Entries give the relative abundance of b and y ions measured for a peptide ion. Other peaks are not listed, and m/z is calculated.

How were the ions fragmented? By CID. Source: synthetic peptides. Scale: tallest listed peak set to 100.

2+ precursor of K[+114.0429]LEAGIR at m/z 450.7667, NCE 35
175.119 9 y1
288.203 3 y2
329.698 2 y6(2+)
345.224 20 y3
356.229 34 b2
416.262 42 y4
485.272 23 b3
545.304 100 y5
556.309 9 b4
613.330 2 b5
658.388 13 y6
726.414 8 b6

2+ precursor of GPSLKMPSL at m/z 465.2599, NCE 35
155.081 19 b2
219.134 15 y2
242.114 22 b3
316.187 70 y3
355.198 30 b4
356.197 26 b7(2+)
388.223 19 y7(2+)
399.713 67 b8(2+)
436.749 33 y8(2+)
447.227 78 y4
483.293 30 b5
575.322 100 y5
614.333 63 b6
688.406 37 y6
711.386 15 b7
775.438 70 y7
798.418 56 b8

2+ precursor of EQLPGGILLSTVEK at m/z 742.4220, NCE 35
258.108 5 b2
276.155 2 y2
371.193 8 b3
375.224 1 y3
395.239 1 y7(2+)
476.271 8 y4
525.267 2 b5
557.329 100 y11(2+)
563.304 21 y5
582.288 2 b6
613.871 26 y12(2+)
676.388 20 y6
677.901 6 y13(2+)
695.372 4 b7
789.472 27 y7
808.456 2 b8
902.556 5 y8
921.540 3 b9
959.577 8 y9
1008.572 2 b10
1016.599 5 y10
1113.651 84 y11
1226.735 7 y12

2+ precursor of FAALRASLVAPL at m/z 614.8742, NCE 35
219.113 7 b2
229.155 49 y2
300.192 35 y3
315.690 2 b6(2+)
359.206 8 b7(2+)
399.260 5 y4
403.234 1 b4
413.761 2 y8(2+)
415.748 2 b8(2+)
465.282 7 b9(2+)
470.303 3 y9(2+)
500.801 17 b10(2+)
505.821 6 y10(2+)
512.344 10 y5
541.340 10 y11(2+)
549.327 38 b11(2+)
559.335 6 b5
599.376 10 y6
630.372 2 b6
670.413 3 y7
717.404 15 b7
826.515 5 y8
830.488 15 b8
929.557 83 b9
939.599 2 y9
1000.594 100 b10
1010.636 3 y10
1097.647 4 b11

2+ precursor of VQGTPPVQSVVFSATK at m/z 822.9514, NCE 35
386.203 10 b4
406.230 2 y4
553.298 3 y5
630.353 100 y12(2+)
652.366 2 y6
679.377 2 b7
680.877 3 y13(2+)
709.388 3 y14(2+)
773.417 3 y15(2+)
807.436 2 b8
838.467 4 y8
966.525 4 y9
1092.605 2 b11
1162.647 5 y11
1239.673 1 b12
1259.699 75 y12
1360.747 1 y13
1417.769 12 y14

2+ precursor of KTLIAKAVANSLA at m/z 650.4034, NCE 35
230.150 3 b2
328.229 1 b6(2+)
343.234 4 b3
387.229 1 y8(2+)
404.214 3 y4
448.800 17 b9(2+)
456.318 21 b4
475.251 8 y5
505.821 8 b10(2+)
527.355 23 b5
535.832 6 y11(2+)
549.338 29 b11(2+)
574.320 10 y6
586.356 1 y12(2+)
605.880 100 b12(2+)
655.450 4 b6
726.487 13 b7
773.452 9 y8
825.556 35 b8
844.489 21 y9
896.593 18 b9
957.573 9 y10
1010.636 9 b10
1070.657 13 y11
1097.668 4 b11
1171.704 19 y12

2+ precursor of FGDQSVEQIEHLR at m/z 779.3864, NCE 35
288.203 11 y2
320.124 10 b3
398.227 1 y6(2+)
425.262 42 y3
448.183 11 b4
462.749 2 y7(2+)
512.283 2 y8(2+)
535.215 4 b5
554.305 68 y4
555.799 29 y9(2+)
619.828 25 y10(2+)
634.283 7 b6
667.389 37 y5
677.341 26 y11(2+)
692.331 1 b12(2+)
705.852 18 y12(2+)
763.326 10 b7
795.447 38 y6
891.384 7 b8
924.490 100 y7
1004.468 11 b9
1023.558 37 y8
1110.590 37 y9
1133.511 7 b10
1238.649 2 y10
1270.570 12 b11
1383.654 14 b12

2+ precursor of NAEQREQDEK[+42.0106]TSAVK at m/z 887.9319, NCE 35
315.130 2 b3
317.218 4 y3
404.250 7 y4
443.188 1 b4
505.298 11 y5
550.734 3 b9(2+)
599.290 10 b5
635.787 15 b10(2+)
666.841 2 y11(2+)
675.404 17 y6
686.310 9 b11(2+)
728.332 8 b6
729.826 3 b12(2+)
730.871 38 y12(2+)
765.345 10 b13(2+)
795.392 4 y13(2+)
804.446 80 y7
814.879 6 b14(2+)
830.910 8 y14(2+)
856.391 21 b7
919.473 7 y8
971.418 100 b8
1047.532 6 y9
1100.460 33 b9
1176.574 10 y10
1270.566 23 b10
1332.675 1 y11
1371.614 11 b11
1458.646 7 b12
1529.683 18 b13
1628.751 17 b14

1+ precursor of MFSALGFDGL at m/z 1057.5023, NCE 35
366.148 1 b3
437.185 3 b4
451.219 1 y4
508.240 13 y5
550.269 31 b5
607.291 20 b6
621.324 45 y6
692.361 23 y7
754.359 55 b7
779.393 42 y8
869.386 100 b8
926.408 41 b9